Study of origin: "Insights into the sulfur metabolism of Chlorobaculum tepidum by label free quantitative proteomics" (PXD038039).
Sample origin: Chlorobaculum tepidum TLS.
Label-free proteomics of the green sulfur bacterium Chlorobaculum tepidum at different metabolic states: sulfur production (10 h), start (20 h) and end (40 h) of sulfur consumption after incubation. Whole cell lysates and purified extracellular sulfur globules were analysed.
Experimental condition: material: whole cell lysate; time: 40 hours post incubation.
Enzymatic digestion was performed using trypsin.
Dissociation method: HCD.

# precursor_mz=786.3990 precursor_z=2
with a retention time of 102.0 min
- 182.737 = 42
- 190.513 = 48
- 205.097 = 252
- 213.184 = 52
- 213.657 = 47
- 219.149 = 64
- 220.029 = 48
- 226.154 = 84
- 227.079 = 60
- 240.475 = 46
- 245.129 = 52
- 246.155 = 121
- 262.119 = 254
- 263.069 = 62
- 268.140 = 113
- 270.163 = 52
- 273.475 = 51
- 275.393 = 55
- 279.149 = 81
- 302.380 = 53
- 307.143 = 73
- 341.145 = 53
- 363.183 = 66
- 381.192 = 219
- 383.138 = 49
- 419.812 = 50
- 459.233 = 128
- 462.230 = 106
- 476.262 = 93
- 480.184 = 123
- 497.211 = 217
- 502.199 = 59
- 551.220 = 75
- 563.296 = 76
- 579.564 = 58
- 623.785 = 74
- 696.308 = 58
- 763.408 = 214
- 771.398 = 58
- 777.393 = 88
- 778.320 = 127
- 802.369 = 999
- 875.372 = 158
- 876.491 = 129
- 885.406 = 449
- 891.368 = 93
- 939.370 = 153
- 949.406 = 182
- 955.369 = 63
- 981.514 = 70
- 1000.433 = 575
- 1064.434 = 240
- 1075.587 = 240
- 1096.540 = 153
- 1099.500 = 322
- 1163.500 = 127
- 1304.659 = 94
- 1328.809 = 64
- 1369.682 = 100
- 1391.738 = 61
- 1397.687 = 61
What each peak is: y10 1075.587 | b4 497.211 | y7 763.408 | b10 1096.540 | y8 876.491 | y4-NH3 459.233 | b4-NH3 480.184 | b2 268.140 | a13 1369.682 | y12 1304.659 | y4 476.262 | prec-H2O^2 777.393 | y5 563.296 | b5-NH3 551.220 | b13 1397.687 | b6 696.308
Best match: (pyro)-QRNDAQISLSPGFR 99%
Chemical formula: C67H106N22O22
Intensity explained: 24%
Bond coverage: 7 of 13
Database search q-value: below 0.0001
Source protein: Sulfur oxidation protein SoxB (soxB, Q8KDM5)
Position in protein: 452-465
Taxon: Chlorobaculum tepidum
Likely interfering peptide: GFGFVDM(ox)PNESEAR (2+), giving b2 205.097 | y2 246.155 | b3 262.119 | y4 462.230 | y7 802.369 | y8 949.406 | y9 1064.434 | y10 1163.500